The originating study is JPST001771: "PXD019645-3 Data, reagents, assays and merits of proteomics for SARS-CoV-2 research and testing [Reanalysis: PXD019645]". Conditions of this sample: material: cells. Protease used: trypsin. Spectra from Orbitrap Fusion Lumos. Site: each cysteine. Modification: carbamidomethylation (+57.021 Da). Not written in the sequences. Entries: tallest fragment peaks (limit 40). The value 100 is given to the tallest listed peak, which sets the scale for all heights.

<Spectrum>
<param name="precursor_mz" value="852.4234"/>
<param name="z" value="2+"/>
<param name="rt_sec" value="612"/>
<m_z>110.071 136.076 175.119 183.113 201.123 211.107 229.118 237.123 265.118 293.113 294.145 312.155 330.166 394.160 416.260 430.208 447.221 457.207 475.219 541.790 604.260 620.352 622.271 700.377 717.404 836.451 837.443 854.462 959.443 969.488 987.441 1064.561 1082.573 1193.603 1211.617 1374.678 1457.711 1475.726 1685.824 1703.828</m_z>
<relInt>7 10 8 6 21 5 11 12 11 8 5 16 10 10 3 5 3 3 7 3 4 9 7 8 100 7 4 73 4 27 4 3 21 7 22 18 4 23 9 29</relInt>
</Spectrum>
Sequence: EVTYELDHPGFQIR
Reliability: 99%
Alternative assignments: none
Elemental formula: C77H114N20O24 | Calculated monoisotopic mass: 1702.8315 Da | Precursor mass error: +0.4 ppm | Matched intensity: 94% | Bond coverage: 10 of 13 | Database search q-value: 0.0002 | Observed mass: 1702.832 Da | Residues the ladder does not order: E1-V2, G10-F11, Q12-I13
What each peak is:
110.071 imm(H)
136.076 imm(Y)
175.119 y1
201.123 a2
211.107 b2-H2O
229.118 b2
237.123 int. TY-CO
265.118 int. TY
293.113 int. YE
312.155 b3-H2O
330.166 b3
394.160 int. TYE
416.260 y3
430.208 int. PGFQ
475.219 b4-H2O
541.790 y9++
604.260 b5-H2O
620.352 y5
622.271 b5
700.377 y6-NH3
717.404 y6
837.443 y7-NH3
854.462 y7
959.443 a8
969.488 y8
987.441 b8
1064.561 y9-H2O
1082.573 y9
1193.603 y10-H2O
1211.617 y10
1374.678 y11
1457.711 y12-H2O
1475.726 y12
1703.828 precursor